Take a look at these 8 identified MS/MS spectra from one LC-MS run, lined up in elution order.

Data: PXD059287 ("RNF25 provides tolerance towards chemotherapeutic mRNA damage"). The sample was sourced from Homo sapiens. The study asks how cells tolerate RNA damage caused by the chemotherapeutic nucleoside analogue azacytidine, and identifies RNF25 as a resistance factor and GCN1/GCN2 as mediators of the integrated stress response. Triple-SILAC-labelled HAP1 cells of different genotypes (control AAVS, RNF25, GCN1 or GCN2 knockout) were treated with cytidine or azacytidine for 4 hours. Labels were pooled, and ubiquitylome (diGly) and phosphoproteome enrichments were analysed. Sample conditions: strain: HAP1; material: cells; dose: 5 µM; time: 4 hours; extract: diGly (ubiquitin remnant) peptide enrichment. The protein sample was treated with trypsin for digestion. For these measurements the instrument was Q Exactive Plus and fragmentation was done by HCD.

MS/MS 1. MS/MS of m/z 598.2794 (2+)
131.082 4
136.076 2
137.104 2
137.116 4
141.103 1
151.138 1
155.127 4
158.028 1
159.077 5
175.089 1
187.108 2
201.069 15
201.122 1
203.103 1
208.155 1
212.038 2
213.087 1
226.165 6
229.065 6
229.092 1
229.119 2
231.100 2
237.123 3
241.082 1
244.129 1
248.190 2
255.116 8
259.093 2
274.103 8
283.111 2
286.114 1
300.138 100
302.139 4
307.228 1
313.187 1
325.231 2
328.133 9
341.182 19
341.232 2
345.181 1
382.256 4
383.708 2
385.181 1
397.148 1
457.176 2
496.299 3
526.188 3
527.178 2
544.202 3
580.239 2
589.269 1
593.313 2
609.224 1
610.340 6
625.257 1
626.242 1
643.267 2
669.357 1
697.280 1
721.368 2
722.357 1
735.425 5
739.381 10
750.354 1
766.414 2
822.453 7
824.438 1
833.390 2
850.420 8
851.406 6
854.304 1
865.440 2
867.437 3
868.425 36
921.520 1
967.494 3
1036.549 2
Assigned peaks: y1-H2O = 137.116 | y1 = 155.127 | a1 = 201.069 | int. VE-CO = 201.122 | y2-H2O = 208.155 | y2 = 226.165 | int. NN = 229.092 | int. VE = 229.119 | int. EE-CO = 231.100 | int. EE-H2O = 241.082 | int. EE = 259.093 | int. NNG = 286.114 | a2 = 300.138 | y3 = 325.231 | b2 = 328.133 | y4 = 382.256 | int. NNGV = 385.181 | b3 = 457.176 | y5 = 496.299 | precursor-H2O++ = 589.269 | y6-NH3 = 593.313 | y6 = 610.340 | y7-H2O = 721.368 | y7-NH3 = 722.357 | y7 = 739.381 | y8-H2O = 850.420 | y8-NH3 = 851.406 | b7-NH3 = 854.304 | y8 = 868.425 | y9 = 967.494
Plausible peptides:
1. C[+125.0477]VEENNGVAK[+8.0142]	0.90

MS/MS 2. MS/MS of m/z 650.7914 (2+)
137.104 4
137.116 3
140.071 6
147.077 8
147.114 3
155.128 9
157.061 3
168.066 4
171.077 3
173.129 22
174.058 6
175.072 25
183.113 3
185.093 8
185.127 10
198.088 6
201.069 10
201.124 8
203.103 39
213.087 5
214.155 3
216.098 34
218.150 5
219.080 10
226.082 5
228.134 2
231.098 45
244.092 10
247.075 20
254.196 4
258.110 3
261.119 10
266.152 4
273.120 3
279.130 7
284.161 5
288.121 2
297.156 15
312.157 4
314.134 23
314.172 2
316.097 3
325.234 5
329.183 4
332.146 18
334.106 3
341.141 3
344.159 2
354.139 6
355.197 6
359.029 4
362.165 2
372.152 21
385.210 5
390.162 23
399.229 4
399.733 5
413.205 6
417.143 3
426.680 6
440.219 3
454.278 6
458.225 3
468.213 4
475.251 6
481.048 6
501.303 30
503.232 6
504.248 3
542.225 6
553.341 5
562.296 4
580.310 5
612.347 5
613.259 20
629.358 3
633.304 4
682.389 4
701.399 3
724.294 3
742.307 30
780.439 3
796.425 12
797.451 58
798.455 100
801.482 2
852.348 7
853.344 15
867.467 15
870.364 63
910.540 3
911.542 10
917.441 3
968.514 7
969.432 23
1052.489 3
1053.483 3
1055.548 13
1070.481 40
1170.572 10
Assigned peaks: y1 = 185.127 | a2 = 203.103 | b2-H2O = 213.087 | b2 = 231.098 | b3-H2O = 314.134 | y2 = 314.172 | int. TVQ = 329.183 | b3 = 332.146 | b4-H2O = 413.205 | y6-H2O++ = 426.680 | int. ETVQ = 458.225 | y3 = 542.225 | y4 = 613.259 | y5-H2O = 724.294 | y5 = 742.307 | y6-H2O = 852.348 | y6-NH3 = 853.344 | y6 = 870.364 | y7 = 969.432 | y8 = 1070.481
Plausible peptides:
1. TETVQEAC[+125.0477]ER[+10.0083]	0.90

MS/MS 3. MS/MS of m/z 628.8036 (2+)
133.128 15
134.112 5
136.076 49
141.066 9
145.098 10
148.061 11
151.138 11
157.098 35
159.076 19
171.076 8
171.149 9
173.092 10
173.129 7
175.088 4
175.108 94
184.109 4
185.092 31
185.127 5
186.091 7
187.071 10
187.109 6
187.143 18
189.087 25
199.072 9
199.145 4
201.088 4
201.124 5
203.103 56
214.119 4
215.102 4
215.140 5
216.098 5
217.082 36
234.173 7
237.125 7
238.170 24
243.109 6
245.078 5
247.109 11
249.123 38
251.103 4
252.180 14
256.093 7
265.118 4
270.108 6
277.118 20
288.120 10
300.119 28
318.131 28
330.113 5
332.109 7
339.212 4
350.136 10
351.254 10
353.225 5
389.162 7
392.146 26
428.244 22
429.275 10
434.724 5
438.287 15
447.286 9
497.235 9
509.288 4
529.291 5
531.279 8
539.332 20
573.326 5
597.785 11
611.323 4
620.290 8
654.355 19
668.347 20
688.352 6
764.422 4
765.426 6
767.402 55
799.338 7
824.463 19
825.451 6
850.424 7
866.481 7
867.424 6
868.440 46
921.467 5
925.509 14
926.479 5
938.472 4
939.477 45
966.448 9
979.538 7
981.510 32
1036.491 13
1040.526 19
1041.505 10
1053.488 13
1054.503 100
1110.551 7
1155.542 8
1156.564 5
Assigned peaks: y1-H2O = 133.128 | y1-NH3 = 134.112 | int. AT-CO = 145.098 | y1 = 151.138 | int. DA-CO = 159.076 | int. TS-H2O = 171.076 | int. AT = 173.092 | int. SL-CO = 173.129 | a2 = 175.108 | b2-H2O = 185.092 | int. DA = 187.071 | int. TS = 189.087 | int. TD-H2O = 199.072 | int. SL = 201.124 | b2 = 203.103 | int. TD = 217.082 | y2 = 238.170 | int. TDA-H2O = 270.108 | int. TDA = 288.120 | b3-H2O = 300.119 | b3 = 318.131 | int. TC[+125.0477] = 330.113 | y3 = 351.254 | b4 = 389.162 | y7++ = 434.724 | y4 = 438.287 | y5 = 539.332 | precursor-NH3++ = 620.290 | y7-H2O = 850.424 | y7 = 868.440 | y8-H2O = 921.467 | y8 = 939.477 | y9-H2O = 1036.491 | y9 = 1054.503 | y10 = 1155.542
Plausible peptides:
1. TTDATC[+125.0477]TSLSK[+4.0251]	0.90

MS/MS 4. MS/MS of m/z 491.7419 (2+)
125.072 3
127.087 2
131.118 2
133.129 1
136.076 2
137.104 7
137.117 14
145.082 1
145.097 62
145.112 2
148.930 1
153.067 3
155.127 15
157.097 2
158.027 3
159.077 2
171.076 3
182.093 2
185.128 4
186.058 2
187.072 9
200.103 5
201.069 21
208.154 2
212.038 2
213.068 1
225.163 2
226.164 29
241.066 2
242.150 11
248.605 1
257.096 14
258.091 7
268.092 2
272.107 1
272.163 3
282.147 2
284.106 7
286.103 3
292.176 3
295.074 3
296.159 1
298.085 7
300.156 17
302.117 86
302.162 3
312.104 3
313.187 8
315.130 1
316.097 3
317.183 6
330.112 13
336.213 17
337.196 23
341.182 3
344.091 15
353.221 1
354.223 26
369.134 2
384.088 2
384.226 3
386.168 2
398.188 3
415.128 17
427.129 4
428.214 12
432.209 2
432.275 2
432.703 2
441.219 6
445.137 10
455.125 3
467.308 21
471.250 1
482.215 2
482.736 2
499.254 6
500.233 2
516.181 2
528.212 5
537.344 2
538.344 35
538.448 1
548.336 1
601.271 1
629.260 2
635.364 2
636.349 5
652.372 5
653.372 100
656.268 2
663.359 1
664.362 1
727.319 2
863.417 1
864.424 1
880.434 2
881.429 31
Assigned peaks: y1-H2O = 137.117 | y1 = 155.127 | int. DA-CO = 159.077 | int. AL = 185.128 | int. DA = 187.072 | int. QA = 200.103 | y2-H2O = 208.154 | y2 = 226.164 | int. LQ = 242.150 | int. DAL = 300.156 | a2 = 302.117 | b2-H2O = 312.104 | int. ALQ = 313.187 | int. C[+125.0477]D-CO = 316.097 | b2 = 330.112 | y3-H2O = 336.213 | y3-NH3 = 337.196 | int. C[+125.0477]D = 344.091 | y3 = 354.223 | int. ALQA = 384.226 | int. C[+125.0477]DA = 415.128 | b3-H2O = 427.129 | int. DALQ = 428.214 | y7-H2O++ = 432.209 | y7-NH3++ = 432.703 | y7++ = 441.219 | b3 = 445.137 | y4 = 467.308 | precursor-H2O++ = 482.736 | b4 = 516.181 | int. C[+125.0477]DAL = 528.212 | y5 = 538.344 | b5 = 629.260 | y6-H2O = 635.364 | y6-NH3 = 636.349 | y6 = 653.372 | y7-H2O = 863.417 | y7-H2O isotope = 864.424 | y7 = 881.429
Plausible peptides:
1. TC[+125.0477]DALQAK[+8.0142]	0.90

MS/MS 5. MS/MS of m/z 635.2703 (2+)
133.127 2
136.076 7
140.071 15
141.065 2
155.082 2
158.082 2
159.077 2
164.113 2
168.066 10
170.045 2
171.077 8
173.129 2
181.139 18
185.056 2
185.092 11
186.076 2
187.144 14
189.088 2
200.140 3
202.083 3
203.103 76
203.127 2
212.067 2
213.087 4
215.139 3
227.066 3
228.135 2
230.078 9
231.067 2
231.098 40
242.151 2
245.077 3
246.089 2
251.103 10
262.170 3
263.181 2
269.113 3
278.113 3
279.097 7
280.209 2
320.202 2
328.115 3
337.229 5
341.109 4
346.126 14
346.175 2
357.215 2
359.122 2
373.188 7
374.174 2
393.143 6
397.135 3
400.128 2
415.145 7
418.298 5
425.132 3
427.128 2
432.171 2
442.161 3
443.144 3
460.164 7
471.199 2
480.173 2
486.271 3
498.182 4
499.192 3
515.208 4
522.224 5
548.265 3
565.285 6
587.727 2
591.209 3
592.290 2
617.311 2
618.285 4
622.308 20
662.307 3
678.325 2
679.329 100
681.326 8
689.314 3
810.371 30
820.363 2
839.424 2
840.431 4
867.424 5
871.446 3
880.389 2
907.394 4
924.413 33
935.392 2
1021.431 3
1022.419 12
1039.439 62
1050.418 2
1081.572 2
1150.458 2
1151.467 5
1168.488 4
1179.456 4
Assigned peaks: y1-NH3 = 164.113 | y1 = 181.139 | int. DN-CO = 202.083 | a2 = 203.103 | b2-H2O = 213.087 | int. ED-H2O = 227.066 | int. DN = 230.078 | b2 = 231.098 | int. ED = 245.077 | int. NM = 246.089 | y2-NH3 = 263.181 | y2 = 280.209 | y3-NH3 = 320.202 | b3-H2O = 328.115 | y3 = 337.229 | int. EDN-H2O = 341.109 | b3 = 346.126 | int. EDN = 359.122 | int. GGC[+125.0477]G = 400.128 | a4 = 432.171 | b4-H2O = 442.161 | b4-NH3 = 443.144 | b4 = 460.164 | y4-NH3 = 548.265 | y4 = 565.285 | b5 = 591.209 | y5 = 622.308 | y6-NH3 = 662.307 | y6 = 679.329 | y7 = 810.371 | y8-NH3 = 907.394 | y8 = 924.413 | y9-H2O = 1021.431 | y9-NH3 = 1022.419 | y9 = 1039.439 | y10-NH3 = 1151.467 | y10 = 1168.488
Plausible peptides:
1. TEDNMGGC[+125.0477]GVR[+6.0201]	0.90

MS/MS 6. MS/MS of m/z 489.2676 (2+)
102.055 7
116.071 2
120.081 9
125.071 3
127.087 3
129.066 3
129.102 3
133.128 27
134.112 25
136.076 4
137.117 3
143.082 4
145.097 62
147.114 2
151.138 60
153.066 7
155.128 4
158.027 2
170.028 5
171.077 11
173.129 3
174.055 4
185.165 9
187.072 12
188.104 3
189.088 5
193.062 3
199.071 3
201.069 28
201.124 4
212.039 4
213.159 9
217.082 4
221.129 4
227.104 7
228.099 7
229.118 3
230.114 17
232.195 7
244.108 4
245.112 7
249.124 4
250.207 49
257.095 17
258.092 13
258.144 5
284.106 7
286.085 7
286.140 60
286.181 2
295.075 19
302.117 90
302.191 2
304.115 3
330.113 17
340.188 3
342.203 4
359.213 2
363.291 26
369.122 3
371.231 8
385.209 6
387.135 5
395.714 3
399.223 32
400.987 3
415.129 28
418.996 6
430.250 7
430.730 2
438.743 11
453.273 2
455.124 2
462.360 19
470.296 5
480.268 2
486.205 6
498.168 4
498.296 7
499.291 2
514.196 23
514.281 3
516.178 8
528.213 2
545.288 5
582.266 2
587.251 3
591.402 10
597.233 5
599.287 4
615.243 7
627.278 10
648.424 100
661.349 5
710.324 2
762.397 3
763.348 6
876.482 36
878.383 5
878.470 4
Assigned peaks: immonium E = 102.055 | y1-H2O = 133.128 | y1-NH3 = 134.112 | y1 = 151.138 | int. VI-CO = 185.165 | int. GE = 187.072 | int. EV-CO = 201.124 | int. VI = 213.159 | int. EV = 229.118 | y2-H2O = 232.195 | y2 = 250.207 | int. C[+125.0477]G-CO = 258.092 | int. C[+125.0477]G = 286.085 | int. GEV = 286.140 | a2 = 302.117 | b2 = 330.113 | int. EVI = 342.203 | y3 = 363.291 | b3-H2O = 369.122 | b3 = 387.135 | int. GEVI = 399.223 | int. C[+125.0477]GE = 415.129 | y7++ = 438.743 | y4 = 462.360 | b4-H2O = 498.168 | int. C[+125.0477]GEV = 514.196 | b4 = 516.178 | a5 = 587.251 | y5 = 591.402 | b5-H2O = 597.233 | b5 = 615.243 | y6 = 648.424 | b6-H2O = 710.324 | y7 = 876.482
Plausible peptides:
1. TC[+125.0477]GEVIVK[+4.0251]	0.90

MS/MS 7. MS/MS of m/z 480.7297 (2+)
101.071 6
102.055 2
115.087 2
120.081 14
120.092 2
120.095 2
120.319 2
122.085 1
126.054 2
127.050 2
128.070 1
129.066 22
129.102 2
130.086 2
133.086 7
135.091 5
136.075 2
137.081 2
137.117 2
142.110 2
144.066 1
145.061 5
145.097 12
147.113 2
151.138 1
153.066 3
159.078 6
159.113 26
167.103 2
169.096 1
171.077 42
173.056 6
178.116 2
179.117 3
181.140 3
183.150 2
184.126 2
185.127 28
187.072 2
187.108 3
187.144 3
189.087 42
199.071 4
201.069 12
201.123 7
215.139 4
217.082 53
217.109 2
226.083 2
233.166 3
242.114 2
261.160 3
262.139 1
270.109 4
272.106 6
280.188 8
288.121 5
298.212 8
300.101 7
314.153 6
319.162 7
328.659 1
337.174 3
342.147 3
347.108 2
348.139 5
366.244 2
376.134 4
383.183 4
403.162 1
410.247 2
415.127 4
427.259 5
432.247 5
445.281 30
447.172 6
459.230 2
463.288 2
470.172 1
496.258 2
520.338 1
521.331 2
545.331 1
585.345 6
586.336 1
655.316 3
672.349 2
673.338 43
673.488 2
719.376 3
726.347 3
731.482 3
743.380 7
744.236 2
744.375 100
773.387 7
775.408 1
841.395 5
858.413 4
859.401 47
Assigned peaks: immonium F = 120.081 | int. DA-CO = 159.078 | y1 = 185.127 | int. DA = 187.072 | a2 = 189.087 | b2-H2O = 199.071 | b2 = 217.082 | int. FI-CO = 233.166 | int. FI = 261.160 | b3-H2O = 270.109 | int. AC[+125.0477]-CO = 272.106 | b3 = 288.121 | y2 = 298.212 | int. AC[+125.0477] = 300.101 | y4-NH3++ = 328.659 | y4++ = 337.174 | int. C[+125.0477]F-CO = 348.139 | int. C[+125.0477]F = 376.134 | int. DAC[+125.0477] = 415.127 | y3 = 445.281 | int. AC[+125.0477]F = 447.172 | y4 = 673.338 | y5 = 744.375 | y6-H2O = 841.395 | y6 = 859.401
Plausible peptides:
1. TDAC[+125.0477]FIR[+10.0083]	0.90

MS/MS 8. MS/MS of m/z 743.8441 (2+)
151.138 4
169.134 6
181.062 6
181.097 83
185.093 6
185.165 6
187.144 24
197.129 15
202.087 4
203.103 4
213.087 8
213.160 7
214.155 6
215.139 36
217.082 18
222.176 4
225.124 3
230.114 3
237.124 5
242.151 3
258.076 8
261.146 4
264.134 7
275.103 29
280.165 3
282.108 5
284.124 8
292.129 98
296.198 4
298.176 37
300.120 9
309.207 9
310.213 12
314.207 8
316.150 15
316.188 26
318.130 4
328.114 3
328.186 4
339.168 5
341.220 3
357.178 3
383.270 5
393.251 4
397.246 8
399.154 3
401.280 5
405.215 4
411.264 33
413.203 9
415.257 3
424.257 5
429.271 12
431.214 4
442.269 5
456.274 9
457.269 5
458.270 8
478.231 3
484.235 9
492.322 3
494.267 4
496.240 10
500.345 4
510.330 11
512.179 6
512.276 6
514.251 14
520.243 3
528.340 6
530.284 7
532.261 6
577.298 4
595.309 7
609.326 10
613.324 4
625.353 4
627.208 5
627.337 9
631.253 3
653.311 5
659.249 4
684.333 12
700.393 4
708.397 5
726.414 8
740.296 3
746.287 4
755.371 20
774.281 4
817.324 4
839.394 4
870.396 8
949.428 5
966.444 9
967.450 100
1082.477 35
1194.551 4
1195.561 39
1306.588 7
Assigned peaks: y1 = 151.138 | y2 = 222.176 | a2 = 264.134 | b2-NH3 = 275.103 | int. PDA = 284.124 | b2 = 292.129 | y3 = 309.207 | int. DPD = 328.114 | int. QID = 357.178 | int. DPDA = 399.154 | b3 = 405.215 | y4 = 456.274 | int. PDAC[+125.0477] = 512.179 | b4 = 520.243 | y11-H2O++ = 653.311 | int. PDAC[+125.0477]F = 659.249 | y5 = 684.333 | int. PDAC[+125.0477]FS = 746.287 | y6 = 755.371 | y7 = 870.396 | y8 = 967.450 | y9 = 1082.477 | y10 = 1195.561 | y11-NH3 = 1306.588
Plausible peptides:
1. YQIDPDAC[+125.0477]FSAK[+4.0251]	0.90